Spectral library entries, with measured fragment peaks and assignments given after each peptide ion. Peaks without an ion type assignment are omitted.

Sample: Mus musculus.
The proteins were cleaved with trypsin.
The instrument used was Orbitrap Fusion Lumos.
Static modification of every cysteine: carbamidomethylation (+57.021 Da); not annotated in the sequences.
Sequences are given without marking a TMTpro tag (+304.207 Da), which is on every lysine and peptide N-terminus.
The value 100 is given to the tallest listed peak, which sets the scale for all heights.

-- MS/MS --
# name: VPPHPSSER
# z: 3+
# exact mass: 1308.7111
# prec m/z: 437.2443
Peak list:
mz 110.072 intens 19 imm. H,
mz 157.099 intens 2 internal PS-CO,
mz 158.094 intens 2 y1-NH3,
mz 175.120 intens 13 y1,
mz 185.093 intens 2 internal PS,
mz 207.126 intens 2 internal PH-CO,
mz 217.086 intens 1 internal SE,
mz 235.122 intens 5 internal PH,
mz 287.137 intens 2 y2-NH3,
mz 288.147 intens 4 y5++,
mz 305.217 intens 5 intact tag,
mz 332.173 intens 1 internal PPH,
mz 356.676 intens 2 y6++,
mz 374.173 intens 2 y3-NH3,
mz 376.288 intens 7 a1,
mz 391.200 intens 2 y3,
mz 404.285 intens 100 b1,
mz 453.732 intens 3 y8++,
mz 460.219 intens 2 y4-H2O,
mz 461.205 intens 3 y4-NH3,
mz 478.226 intens 10 y4,
mz 501.341 intens 4 b2,
mz 557.275 intens 3 y5-H2O,
mz 558.251 intens 6 y5-NH3,
mz 575.281 intens 44 y5,
mz 695.323 intens 1 y6-NH3,
mz 712.340 intens 6 y6,
mz 809.400 intens 3 y7,
mz 906.443 intens 6 y8
ID confidence: 0.99

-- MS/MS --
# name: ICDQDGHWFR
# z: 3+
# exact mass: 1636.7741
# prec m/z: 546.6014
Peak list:
mz 101.071 intens 11 imm. Q,
mz 110.072 intens 100 imm. H,
mz 120.081 intens 13 imm. F,
mz 158.093 intens 5 y1-NH3,
mz 159.093 intens 13 imm. W,
mz 167.093 intens 8 internal GH-CO,
mz 175.119 intens 34 y1,
mz 195.089 intens 16 internal GH,
mz 276.066 intens 8 internal CD,
mz 305.167 intens 4 y2-NH3,
mz 305.216 intens 26 intact tag,
mz 310.117 intens 8 internal DGH,
mz 322.189 intens 24 y2,
mz 323.168 intens 11 y4++,
mz 324.146 intens 4 internal HW,
mz 334.158 intens 6 internal WF,
mz 351.678 intens 5 y5++,
mz 390.304 intens 22 a1,
mz 418.301 intens 56 b1,
mz 464.715 intens 6 y7-NH3++,
mz 491.245 intens 7 y3-NH3,
mz 508.270 intens 43 y3,
mz 578.331 intens 11 b2,
mz 645.327 intens 13 y4,
mz 693.368 intens 21 b3,
mz 702.352 intens 43 y5,
mz 817.377 intens 14 y6,
mz 928.421 intens 15 y7-NH3,
mz 945.437 intens 7 y7,
mz 993.453 intens 6 b6,
mz 1060.468 intens 5 y8,
mz 1220.491 intens 13 y9
ID confidence: 0.99